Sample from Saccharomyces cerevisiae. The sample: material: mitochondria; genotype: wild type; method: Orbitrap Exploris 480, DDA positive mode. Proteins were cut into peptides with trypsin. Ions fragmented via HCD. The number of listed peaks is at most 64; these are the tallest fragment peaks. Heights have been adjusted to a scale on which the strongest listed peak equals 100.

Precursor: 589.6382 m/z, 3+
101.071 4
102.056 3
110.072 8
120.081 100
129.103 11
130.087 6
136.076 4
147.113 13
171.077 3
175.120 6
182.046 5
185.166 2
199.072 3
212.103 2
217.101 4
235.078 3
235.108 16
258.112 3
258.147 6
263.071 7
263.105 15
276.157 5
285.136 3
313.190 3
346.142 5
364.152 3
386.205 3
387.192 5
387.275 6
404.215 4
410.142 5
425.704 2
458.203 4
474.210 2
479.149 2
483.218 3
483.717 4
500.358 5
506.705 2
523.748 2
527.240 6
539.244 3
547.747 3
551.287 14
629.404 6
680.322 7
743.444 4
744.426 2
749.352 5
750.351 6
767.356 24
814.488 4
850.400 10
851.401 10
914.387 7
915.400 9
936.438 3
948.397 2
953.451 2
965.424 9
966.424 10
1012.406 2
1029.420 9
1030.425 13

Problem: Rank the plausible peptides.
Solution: FHNQPNTNANEIVLR, probability 99%

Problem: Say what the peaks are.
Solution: imm. Q at 101.071 | imm. E at 102.056 | imm. H at 110.072 | imm. F at 120.081 | y1+ at 175.120 | b2+ at 285.136 | y3+ at 387.275 | y4+ at 500.358 | b4+ at 527.240 | y5+ at 629.404 | y6+ at 743.444 | y7+ at 814.488

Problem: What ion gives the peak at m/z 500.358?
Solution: m/z: 500.358 | Ion: y4+ | Description: the last 4 residues (IVLR), charge 1+